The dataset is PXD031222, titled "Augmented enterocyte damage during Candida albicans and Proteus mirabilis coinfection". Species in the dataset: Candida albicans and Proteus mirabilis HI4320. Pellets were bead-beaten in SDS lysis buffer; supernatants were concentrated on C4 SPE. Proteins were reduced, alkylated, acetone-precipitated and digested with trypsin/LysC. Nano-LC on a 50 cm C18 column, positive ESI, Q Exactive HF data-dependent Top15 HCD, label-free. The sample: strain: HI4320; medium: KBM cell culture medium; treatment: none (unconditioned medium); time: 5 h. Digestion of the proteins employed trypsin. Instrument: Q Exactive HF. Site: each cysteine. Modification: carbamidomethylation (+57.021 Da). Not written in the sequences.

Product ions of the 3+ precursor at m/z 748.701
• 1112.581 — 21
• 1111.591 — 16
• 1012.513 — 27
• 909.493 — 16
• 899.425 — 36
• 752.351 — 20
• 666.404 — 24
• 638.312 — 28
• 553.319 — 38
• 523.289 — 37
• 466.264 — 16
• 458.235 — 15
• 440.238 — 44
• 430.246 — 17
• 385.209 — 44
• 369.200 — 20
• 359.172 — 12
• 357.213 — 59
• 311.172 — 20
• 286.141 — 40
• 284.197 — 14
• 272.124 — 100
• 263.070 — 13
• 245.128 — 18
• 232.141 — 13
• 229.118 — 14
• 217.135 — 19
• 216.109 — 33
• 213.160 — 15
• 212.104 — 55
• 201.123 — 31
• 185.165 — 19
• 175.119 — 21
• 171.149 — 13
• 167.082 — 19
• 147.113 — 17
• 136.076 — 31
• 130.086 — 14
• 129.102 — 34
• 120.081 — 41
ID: FPNVYGIDM[Oxidation]PNANELIAHGR
Assignment confidence: 0.99
Competing matches: none close
Formula: C99H150N28O30S | Calculated mass: 2243.0793 Da | Backbone bonds with an ion: 10 of 19 | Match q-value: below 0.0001 | From protein: Amidophosphoribosyltransferase (purF, B4EZF1) | Position in protein: 402-421 | Organism: Proteus mirabilis | Measured neutral mass: 2243.081 Da | Residues whose order the peaks leave open: F1-P2, Y5-A12, N13-E14
Peak labels: 175.119 [y1] | 232.141 [y2] | 369.200 [y3] | 440.238 [y4] | 553.319 [y5] | 666.404 [y6] | 909.493 [y8] | 245.128 [b2] | 359.172 [b3] | 458.235 [b4] | 217.135 [a2] | 430.246 [a4] | 286.141 [internal GID] | 311.172 [internal PNV] | 120.081 [F immonium] | 136.076 [Y immonium]
Looks chimeric with: VGDIVIFNDGYGVK [z=2] - 147.113 [y1] | 272.124 [b3] | 385.209 [b4] | 466.264 [y4] | 523.289 [y5] | 638.312 [y6] | 899.425 [y8] | 1012.513 [y9]